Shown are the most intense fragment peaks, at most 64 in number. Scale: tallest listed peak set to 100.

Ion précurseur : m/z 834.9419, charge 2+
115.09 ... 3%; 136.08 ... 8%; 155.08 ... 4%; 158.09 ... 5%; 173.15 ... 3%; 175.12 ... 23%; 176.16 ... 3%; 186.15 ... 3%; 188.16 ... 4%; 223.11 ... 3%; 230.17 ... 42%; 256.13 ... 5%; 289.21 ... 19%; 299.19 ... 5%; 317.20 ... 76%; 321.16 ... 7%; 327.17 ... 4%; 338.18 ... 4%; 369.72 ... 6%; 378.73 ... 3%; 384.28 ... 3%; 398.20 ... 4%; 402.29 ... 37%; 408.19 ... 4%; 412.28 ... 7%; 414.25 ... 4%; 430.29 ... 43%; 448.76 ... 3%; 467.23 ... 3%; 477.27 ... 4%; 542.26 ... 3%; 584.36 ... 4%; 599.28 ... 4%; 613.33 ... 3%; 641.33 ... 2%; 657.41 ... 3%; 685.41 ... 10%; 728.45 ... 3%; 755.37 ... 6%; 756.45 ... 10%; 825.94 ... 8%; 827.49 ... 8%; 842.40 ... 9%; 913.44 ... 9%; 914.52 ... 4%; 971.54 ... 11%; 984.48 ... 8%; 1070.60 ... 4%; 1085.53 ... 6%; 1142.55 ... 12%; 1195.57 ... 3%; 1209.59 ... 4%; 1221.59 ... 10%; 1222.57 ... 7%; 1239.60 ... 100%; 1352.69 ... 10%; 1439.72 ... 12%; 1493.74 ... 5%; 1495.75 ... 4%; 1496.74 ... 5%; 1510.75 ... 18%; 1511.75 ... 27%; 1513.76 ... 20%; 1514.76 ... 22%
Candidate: [TMT6plex]-SLPGTAASGVSSSYR, probability 99%
Mods: a TMT 6/10/11-plex tag on the N-terminus | Formula: C68[13C]4H118N19[15N]O25 | Monoisotopic mass: 1667.8682 Da | Error: +0.7 ppm | Share of listed intensity explained: 75% | Backbone bonds with an ion: 12 of 14 | Precursor neutral mass: 1667.869 Da | Stretches of unproven order: none
Fragment matches:
  175.12 y1+
  338.18 y2+
  599.28 y5+
  755.37 y7+
  842.40 y8+
  913.44 y9+
  984.48 y10+
  1085.53 y11+
  1142.55 y12+
  1239.60 y13+
  1352.69 y14+
  317.20 b1+
  430.29 b2+
  584.36 b4+
  685.41 b5+
  756.45 b6+
  827.49 b7+
  914.52 b8+
  971.54 b9+
  1070.60 b10+
  158.09 y1-NH3+
  321.16 y2-NH3+
  408.19 y3-NH3+
  1221.59 y13-H2O+
  1222.57 y13-NH3+
  412.28 b2-H2O+
  289.21 a1+
  402.29 a2+
  657.41 a5+
  728.45 a6+
  825.94 precursor-H2O++
  155.08 PG internal
  256.13 PGT internal
  327.17 PGTA internal
  398.20 PGTAA internal
  136.08 immonium Y
  230.17 intact tag

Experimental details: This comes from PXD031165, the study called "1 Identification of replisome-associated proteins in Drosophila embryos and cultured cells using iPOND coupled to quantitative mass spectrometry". Sample: Drosophila melanogaster. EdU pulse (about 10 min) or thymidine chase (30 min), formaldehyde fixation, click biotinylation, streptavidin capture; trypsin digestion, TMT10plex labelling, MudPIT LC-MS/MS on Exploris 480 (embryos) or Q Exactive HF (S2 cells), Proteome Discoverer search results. Conditions of this sample: extract: iPOND streptavidin pull-down of EdU-labelled nascent chromatin; multiplexed conditions: EdU pulse and thymidine chase replicates. The protein sample was treated with trypsin for digestion. Fragmented using HCD.